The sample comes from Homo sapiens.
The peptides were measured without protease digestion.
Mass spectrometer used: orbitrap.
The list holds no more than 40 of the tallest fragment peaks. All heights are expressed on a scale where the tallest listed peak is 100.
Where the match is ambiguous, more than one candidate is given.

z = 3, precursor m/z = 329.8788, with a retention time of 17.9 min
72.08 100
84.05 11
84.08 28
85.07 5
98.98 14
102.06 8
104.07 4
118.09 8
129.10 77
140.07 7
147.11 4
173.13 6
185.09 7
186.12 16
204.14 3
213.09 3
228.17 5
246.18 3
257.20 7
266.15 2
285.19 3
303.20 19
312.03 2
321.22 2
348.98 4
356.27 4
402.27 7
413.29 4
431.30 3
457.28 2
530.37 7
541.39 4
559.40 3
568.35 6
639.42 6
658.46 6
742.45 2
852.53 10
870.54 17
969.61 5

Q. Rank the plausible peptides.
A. ETVKKVGKV (99%)

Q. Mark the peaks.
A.
imm(V)	72.08
imm(E-H2O)	84.05
imm(K-NH3)	84.08
a1	102.06
y1	118.09
int(GK)	186.12
b2-H2O	213.09
y2-H2O	228.17
y2	246.18
int(KK)	257.20
y3-H2O	285.19
y3	303.20
y6-NH3++	321.22
int(VKK)	356.27
y4	402.27
int(KKVG)	413.29
y5	530.37
b5-H2O	568.35
y6	658.46
b7	742.45
b8-H2O	852.53
b8	870.54